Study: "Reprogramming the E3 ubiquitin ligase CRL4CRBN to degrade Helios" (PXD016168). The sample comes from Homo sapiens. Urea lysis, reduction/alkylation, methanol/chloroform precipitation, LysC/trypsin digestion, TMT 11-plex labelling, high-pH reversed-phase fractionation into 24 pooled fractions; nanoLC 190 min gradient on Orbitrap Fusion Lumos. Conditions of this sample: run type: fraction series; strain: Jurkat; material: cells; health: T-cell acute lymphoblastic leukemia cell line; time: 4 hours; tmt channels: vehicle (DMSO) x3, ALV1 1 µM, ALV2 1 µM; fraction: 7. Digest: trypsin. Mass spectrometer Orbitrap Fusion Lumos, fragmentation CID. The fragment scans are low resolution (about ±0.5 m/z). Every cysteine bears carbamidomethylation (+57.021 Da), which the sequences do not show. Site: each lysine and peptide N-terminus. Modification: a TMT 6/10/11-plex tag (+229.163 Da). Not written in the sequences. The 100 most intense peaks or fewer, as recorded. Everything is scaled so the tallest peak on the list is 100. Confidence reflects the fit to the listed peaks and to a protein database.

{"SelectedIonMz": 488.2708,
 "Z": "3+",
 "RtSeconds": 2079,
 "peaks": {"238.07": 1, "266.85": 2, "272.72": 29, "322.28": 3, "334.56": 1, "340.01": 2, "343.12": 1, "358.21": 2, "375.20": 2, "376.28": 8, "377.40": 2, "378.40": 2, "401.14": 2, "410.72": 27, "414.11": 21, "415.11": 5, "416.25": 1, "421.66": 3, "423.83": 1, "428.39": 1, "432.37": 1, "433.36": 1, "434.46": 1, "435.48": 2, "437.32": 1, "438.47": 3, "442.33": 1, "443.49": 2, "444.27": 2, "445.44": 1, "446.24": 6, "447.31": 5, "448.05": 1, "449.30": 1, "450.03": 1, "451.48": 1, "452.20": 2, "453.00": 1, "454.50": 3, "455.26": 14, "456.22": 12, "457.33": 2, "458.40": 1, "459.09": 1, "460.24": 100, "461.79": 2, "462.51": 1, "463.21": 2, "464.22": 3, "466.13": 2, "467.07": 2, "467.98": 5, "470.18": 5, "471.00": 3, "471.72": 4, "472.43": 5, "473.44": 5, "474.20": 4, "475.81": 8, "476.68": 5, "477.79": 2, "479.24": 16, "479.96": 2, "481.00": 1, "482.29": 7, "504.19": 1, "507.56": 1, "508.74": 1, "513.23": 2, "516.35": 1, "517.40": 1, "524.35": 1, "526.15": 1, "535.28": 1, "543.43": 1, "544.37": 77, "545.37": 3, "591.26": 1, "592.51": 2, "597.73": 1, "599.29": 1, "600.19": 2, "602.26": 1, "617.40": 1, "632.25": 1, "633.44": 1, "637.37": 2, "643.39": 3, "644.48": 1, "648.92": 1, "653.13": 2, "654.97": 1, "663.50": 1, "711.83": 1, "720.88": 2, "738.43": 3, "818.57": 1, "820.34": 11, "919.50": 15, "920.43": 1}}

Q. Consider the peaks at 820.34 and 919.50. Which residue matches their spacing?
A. The observed gap, 99.16, agrees with the residue mass of valine (V), 99.07.

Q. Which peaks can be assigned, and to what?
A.
mz,ion
272.72,y3 2+
322.28,y4 2+
375.20,b5 2+
376.28,y1
377.40,y1 13C
410.72,b6 2+
460.24,b2 or b7 2+
544.37,y3
545.37,y3 13C
643.39,y4
644.48,y4 13C
820.34,b6
919.50,b7
920.43,b7 13C

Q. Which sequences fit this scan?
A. DDAM(ox)AAVPAK - very high, 99%

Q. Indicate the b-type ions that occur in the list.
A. b5, b6 and b7.

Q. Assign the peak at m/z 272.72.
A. The peak at m/z 272.72 belongs to y3 2+, i.e. the last 3 residues (PAK), charge 2+.

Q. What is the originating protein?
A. Protein diaphanous homolog 1 (DIAPH1, O60610), residues 1240 to 1249.

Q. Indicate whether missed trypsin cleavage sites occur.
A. None.